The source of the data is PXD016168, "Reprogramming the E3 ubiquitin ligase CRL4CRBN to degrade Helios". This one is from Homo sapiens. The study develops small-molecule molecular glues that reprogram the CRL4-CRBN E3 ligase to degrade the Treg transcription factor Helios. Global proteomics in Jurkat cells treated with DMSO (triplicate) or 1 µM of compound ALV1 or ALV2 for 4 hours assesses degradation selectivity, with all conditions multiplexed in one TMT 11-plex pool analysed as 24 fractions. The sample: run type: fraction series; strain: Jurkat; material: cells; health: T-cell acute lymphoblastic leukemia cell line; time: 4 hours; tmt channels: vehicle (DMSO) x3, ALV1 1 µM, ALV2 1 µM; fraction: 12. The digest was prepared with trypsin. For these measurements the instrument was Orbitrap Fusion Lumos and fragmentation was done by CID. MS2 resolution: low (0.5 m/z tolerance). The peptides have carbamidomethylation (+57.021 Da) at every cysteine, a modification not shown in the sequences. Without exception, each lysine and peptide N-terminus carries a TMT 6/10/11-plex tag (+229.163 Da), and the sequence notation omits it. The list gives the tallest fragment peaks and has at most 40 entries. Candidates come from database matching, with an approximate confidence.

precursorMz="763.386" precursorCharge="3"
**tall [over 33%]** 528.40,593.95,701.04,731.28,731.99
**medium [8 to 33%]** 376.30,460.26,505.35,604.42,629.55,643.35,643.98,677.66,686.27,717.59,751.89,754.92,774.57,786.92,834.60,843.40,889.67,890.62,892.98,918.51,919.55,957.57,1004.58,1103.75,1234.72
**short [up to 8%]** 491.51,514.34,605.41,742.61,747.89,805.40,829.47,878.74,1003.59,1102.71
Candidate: N(deam)DANCIHMVDNGIVEK
Conf.: probable
Close rivals: NDAN(deam)CIHMVDNGIVEK [unlikely]
Formula: C90[13C]8H160N24[15N]2O32S2
Theoretical neutral mass: 2287.1342 Da
Explained intensity: 49%
Backbone bonds with an ion: 12 of 15
Source protein: Rap1 GTPase-GDP dissociation stimulator 1 (RAP1GDS1, P52306)
Location: 346-361
Order not shown by the fragments: N1-D2, A3-C5
Annotated peaks (first sequence):
y1+: 376.30
y2+: 505.35
y3+: 604.42
y4+: 717.59
y5+: 774.57
y7+: 1003.59
y8+: 1102.71
y10++: 686.27
y11++: 742.61
b2+: 460.26
b5+: 805.40
b6+: 918.51
b7++: 528.40
b8++: 593.95
b9++: 643.35
b10++: 701.04
b3-NH3+: 514.34
y3+ isotope: 605.41
b6+ isotope: 919.55